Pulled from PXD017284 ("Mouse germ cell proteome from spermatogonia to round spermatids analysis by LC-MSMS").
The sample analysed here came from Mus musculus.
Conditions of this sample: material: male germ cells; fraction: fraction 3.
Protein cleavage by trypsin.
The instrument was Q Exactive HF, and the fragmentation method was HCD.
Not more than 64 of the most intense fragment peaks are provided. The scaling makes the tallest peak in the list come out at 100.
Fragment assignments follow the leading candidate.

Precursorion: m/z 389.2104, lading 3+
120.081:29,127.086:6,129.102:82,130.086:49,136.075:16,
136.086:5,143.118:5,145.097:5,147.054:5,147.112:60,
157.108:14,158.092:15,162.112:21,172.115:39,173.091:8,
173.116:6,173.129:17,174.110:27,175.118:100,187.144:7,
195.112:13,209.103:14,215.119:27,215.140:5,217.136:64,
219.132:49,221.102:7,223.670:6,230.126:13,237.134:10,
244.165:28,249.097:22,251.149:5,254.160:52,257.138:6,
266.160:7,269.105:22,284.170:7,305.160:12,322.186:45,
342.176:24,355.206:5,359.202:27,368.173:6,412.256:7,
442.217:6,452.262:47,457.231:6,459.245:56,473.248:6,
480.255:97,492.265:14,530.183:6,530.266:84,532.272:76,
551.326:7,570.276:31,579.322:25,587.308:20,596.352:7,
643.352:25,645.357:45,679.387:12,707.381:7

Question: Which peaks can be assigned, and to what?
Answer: y1 +R 175.118; y2 +F 322.186; y3 +H 459.245; y3 2+ 230.126; y4 +Q 587.308; b2 +RP 254.160; b4 +PE 480.255; b5 +V 579.322; b6 +Q 707.381; y1-H2O 157.108; y1-NH3 158.092; y2-NH3 305.160; y3-NH3 442.217; y4-NH3 570.276; b2-NH3 237.134; a4 452.262; a5 551.326; a6 679.387; F immonium 120.081

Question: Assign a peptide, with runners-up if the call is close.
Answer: {"RPPEVQHFR": "secure, 99%"}

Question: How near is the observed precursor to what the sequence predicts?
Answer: Since the calculated m/z is 389.2124, the error works out to -5.0 ppm.

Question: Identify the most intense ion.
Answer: Ion: y1. m/z: 175.118. Corresponds to the last residue (R), charge 1+.

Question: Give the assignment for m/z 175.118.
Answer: m/z 175.118 is due to y1, that is, the last residue (R), charge 1+.

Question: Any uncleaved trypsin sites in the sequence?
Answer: Zero.